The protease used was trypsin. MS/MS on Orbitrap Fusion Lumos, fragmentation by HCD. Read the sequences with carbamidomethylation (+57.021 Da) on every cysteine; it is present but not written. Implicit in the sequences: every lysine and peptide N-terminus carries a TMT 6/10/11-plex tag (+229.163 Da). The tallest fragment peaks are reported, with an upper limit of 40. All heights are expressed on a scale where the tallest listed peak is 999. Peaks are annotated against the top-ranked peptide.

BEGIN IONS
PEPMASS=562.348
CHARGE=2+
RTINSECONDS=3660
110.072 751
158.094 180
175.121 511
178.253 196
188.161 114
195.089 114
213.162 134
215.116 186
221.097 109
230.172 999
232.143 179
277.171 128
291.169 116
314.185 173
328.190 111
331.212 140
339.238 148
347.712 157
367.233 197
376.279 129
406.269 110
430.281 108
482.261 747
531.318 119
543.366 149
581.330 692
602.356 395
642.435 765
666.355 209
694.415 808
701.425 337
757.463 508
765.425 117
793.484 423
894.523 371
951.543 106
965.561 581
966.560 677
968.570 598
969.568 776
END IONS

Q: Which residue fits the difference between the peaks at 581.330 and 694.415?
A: The match is leucine or isoleucine (L/I): gap 113.085, residue mass 113.084.

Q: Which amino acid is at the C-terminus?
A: Arginine (R).

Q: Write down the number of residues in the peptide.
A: 8 amino acid residues.

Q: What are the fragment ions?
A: 175.121 [y1], 232.143 [y2], 331.212 [y3], 430.281 [y4], 543.366 [y5], 642.435 [y6], 757.463 [y7], 367.233 [b1], 482.261 [b2], 581.330 [b3], 694.415 [b4], 347.712 [b4²⁺], 793.484 [b5], 158.094 [y1-NH3], 215.116 [y2-NH3], 314.185 [y3-NH3], 339.238 [a1], 213.162 [internal VL], 328.190 [internal DVL], 110.072 [H immonium], 230.172 [intact tag]

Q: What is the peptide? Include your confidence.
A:
1. HDVLVVGR (secure, 99%)